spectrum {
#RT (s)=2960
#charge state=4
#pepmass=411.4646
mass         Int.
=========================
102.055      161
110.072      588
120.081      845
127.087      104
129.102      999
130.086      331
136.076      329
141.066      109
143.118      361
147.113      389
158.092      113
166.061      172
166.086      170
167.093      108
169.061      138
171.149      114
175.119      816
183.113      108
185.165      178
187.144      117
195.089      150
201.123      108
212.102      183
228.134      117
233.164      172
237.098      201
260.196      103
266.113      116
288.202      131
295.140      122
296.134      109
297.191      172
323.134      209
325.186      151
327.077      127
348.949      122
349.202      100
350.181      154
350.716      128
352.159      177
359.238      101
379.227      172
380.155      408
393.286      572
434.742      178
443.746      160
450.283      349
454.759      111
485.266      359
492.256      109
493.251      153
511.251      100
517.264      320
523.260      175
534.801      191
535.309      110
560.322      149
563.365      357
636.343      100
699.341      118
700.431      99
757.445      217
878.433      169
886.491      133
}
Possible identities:
* EGPGGLVM(ox)EGHLFKR (prob. 99%)
Elemental formula: C72H115N21O21S
Theoretical neutral mass: 1641.8297 Da
Organism: Homo sapiens
Neutral mass: 1641.829 Da
Residues the ladder does not order: E1-L6, F13-K14
Peak labels: a1 at 102.06, imm. H at 110.07, imm. F at 120.08, y1-NH3 at 158.09, int. GH-CO at 167.09, b2-H2O at 169.06, y1 at 175.12, int. GH at 195.09, int. GPG at 212.10, int. GGL at 228.13, b3-H2O at 266.11, b4-H2O at 323.13, int. PGGL at 325.19, y5++ at 350.72, y6++ at 379.23, b5-H2O at 380.16, y7-H2O++ at 434.74, y7++ at 443.75, y3 at 450.28, y8-CH4SO++ at 485.27, b6 at 511.25, y8++ at 517.26, y4 at 563.37, y5 at 700.43, y6 at 757.45, y7 at 886.49

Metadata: Sample origin: Homo sapiens. Conditions of this sample: material: peripheral blood mononuclear cells; treatment: inflammatory stimulation; extract: nuclear proteins; method: Q Exactive LC-MS/MS. The protease used was trypsin. Ion dissociation was performed by HCD.